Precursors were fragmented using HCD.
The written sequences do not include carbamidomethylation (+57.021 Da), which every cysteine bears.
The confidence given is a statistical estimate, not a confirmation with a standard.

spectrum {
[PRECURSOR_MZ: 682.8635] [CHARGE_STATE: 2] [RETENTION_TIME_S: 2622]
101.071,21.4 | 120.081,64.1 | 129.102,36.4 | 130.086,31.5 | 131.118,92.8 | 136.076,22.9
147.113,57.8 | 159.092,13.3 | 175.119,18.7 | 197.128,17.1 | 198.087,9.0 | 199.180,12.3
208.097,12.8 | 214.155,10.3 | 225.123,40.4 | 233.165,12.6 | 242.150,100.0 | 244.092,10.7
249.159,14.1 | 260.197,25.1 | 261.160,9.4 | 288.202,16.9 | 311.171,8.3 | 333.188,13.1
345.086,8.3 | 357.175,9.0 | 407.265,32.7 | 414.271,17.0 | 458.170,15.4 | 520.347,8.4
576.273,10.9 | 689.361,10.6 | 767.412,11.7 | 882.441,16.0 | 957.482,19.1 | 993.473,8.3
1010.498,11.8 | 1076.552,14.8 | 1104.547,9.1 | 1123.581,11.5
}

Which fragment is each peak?
147.113 -> y1 +K | 260.197 -> y2 +I | 407.265 -> y3 +F | 520.347 -> y4 +I | 767.412 -> y6 +CS | 882.441 -> y7 +D | 1010.498 -> y8 +Q | 1123.581 -> y9 +L | 242.150 -> b2 +LQ | 129.102 -> y1-H2O | 130.086 -> y1-NH3 | 993.473 -> y8-NH3 | 225.123 -> b2-NH3 | 214.155 -> a2 | 233.165 -> IF-CO internal | 244.092 -> QD internal | 261.160 -> IF internal | 357.175 -> LQD internal | 101.071 -> Imm-Q | 120.081 -> Imm-F

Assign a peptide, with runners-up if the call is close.
LQLQDCSIFIK - confident

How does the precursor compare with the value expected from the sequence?
The deviation from the calculated m/z of 682.8658 is -3.3 ppm.

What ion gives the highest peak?
Peak m/z 242.150 -> b2: the first 2 residues (LQ), charge 1+.